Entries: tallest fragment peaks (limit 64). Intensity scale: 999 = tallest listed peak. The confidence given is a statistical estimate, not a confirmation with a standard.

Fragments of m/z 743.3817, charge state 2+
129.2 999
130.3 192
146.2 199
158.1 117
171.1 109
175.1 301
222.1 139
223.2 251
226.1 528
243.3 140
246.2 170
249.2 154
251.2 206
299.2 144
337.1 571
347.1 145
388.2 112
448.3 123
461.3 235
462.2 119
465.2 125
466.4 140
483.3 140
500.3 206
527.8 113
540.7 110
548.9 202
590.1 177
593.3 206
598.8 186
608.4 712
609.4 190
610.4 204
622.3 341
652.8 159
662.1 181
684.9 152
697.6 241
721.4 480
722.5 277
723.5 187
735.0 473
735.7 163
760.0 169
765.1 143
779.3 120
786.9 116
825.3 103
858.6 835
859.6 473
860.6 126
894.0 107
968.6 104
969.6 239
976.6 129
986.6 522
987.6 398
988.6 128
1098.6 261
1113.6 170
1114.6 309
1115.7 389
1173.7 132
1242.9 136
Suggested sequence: ENKQQHIFNTAR
Est. probability: 99%
Calculated mass: 1484.7484 Da; Explained intensity: 44%; Backbone bonds with an ion: 10 of 11; From protein: WD repeat-containing protein 62 (WDR62, O43379); Protein's organism: Homo sapiens; Order not shown by the fragments: E1-N2
Peak labels: 175.1 (y(1)), 226.1 (b(2)-18), 246.2 (y(2)), 347.1 (y(3)), 461.3 (y(4)), 483.3 (b(4)-17), 500.3 (b(4)), 608.4 (y(5)), 609.4 (y(5) isotope), 610.4 (b(5)-18), 622.3 (y(10)(2+)), 721.4 (y(6)), 722.5 (y(6) isotope), 858.6 (y(7)), 859.6 (y(7) isotope), 969.6 (y(8)-17), 986.6 (y(8)), 987.6 (y(8) isotope), 1114.6 (y(9)), 1242.9 (y(10))

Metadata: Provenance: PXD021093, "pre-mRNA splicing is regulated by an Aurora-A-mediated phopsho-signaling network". Organism of origin: Homo sapiens. The digesting enzyme was trypsin. The instrument was Orbitrap Fusion. Fragment m/z values are accurate only to about 0.5.